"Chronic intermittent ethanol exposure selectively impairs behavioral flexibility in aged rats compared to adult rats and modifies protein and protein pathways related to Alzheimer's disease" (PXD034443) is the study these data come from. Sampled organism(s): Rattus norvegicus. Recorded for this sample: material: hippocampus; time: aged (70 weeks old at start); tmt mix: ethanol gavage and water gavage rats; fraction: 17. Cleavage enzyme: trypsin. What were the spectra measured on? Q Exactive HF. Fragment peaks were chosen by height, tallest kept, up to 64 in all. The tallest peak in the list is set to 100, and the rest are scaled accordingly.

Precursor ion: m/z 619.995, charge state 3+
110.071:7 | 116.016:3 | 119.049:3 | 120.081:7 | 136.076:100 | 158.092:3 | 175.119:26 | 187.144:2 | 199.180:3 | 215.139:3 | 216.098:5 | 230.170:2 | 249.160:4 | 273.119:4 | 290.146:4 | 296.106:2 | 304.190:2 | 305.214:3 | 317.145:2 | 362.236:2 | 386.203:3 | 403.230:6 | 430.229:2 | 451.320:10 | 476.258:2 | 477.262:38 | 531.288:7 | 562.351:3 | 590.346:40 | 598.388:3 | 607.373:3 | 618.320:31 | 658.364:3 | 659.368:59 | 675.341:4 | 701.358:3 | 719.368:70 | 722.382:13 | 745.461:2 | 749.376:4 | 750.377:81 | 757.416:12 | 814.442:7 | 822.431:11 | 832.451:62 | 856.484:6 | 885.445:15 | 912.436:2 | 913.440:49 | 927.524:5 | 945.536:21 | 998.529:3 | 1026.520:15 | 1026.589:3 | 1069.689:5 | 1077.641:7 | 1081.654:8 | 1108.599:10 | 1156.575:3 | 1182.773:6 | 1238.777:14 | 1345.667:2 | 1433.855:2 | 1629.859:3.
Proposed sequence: (+304.21)-GDLC(+57.02)YLLTSQIDR 0.99
Monoisotopic mass: 1856.9627 Da; Bonds covered: 12 of 12; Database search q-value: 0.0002; Measured neutral mass: 1856.963 Da; Order taken from the database: none
Peak labels: 136.08 is Imm-Y, 750.38 is b4, 719.37 is y6, 832.45 is y7, 913.44 is b5, 590.35 is b3, 477.26 is b2, 618.32 is y5, 175.12 is y1, 945.54 is y8, 1026.52 is b6, 885.45 is a5, 722.38 is a4, 1108.60 is y9, 814.44 is y7-H2O, 531.29 is y4, 403.23 is y3, 216.10 is int SQ, 927.52 is y8-H2O, 273.12 is y2-NH3, 290.15 is y2, 701.36 is y6-H2O, 562.35 is a3, 215.14 is int LT, 998.53 is a6, 386.20 is y3-NH3, 305.21 is cleaved tag, 158.09 is y1-NH3, 430.23 is int LTSQ, 317.15 is int TSQ, 187.14 is int LT-CO, 362.24 is b1